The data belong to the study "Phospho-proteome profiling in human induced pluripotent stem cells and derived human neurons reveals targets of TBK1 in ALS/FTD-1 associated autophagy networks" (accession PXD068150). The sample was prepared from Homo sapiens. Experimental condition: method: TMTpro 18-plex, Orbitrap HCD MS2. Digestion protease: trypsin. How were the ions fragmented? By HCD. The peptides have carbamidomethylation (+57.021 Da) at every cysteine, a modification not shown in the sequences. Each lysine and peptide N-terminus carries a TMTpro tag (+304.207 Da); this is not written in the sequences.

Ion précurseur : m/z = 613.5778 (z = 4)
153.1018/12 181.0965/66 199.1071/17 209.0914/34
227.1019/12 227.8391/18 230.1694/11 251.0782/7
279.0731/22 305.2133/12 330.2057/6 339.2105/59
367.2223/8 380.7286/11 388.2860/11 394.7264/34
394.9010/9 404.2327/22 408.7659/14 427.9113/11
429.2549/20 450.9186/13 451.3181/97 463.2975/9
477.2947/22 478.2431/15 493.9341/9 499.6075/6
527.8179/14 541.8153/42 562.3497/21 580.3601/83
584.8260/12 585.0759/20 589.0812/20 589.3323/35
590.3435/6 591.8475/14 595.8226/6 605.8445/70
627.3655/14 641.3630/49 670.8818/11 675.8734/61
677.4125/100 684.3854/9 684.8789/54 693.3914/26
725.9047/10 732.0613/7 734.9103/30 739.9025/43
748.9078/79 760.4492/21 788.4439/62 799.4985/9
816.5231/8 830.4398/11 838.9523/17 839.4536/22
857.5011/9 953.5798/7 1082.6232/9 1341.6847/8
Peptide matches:
1) LRLEHEQASQPT[+79.9663]PEK 0.99
Mods: phosphorylation on T12; Monoisotopic mass: 2450.2816 Da; Precursor error: +0.2 ppm; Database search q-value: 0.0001; Residues the ladder does not order: L1-E4, P11-T12
Explained peaks:
ion	m/z
y3	677.4125
y1	451.3181
y2	580.3601
b10 2+	748.9078
b7 2+	605.8445
b9-H2O 2+	675.8734
y3 2+	339.2105
b9 2+	684.8789
b8 2+	641.3630
b10-H2O 2+	739.9025
b6 2+	541.8153
prec-H3PO4 4+ 13C	589.3323
int(PE-H2O)	209.0914
b7 3+	404.2327
b5 2+	477.2947
b12-H3PO4 2+ 13C	839.4536
int(PT[+79.9663])	279.0731
y2-H2O	562.3497
y4-H3PO4	760.4492
y5-H3PO4 2+	429.2549
prec-H3PO4 4+	589.0812
int(PE-CO)	199.1071
b12-H3PO4 2+	838.9523
y5 2+	478.2431
b4 2+	408.7659
tag ion	305.2133
int(PE)	227.1019
b8 3+	427.9113
y4-H3PO4 2+	380.7286
y5-H3PO4	857.5011
b4-NH3	799.4985
b6	1082.6232
b4	816.5231
int(PT[+79.9663]-CO)	251.0782
b5	953.5798
y3-H2O 2+	330.2057
b10 3+	499.6075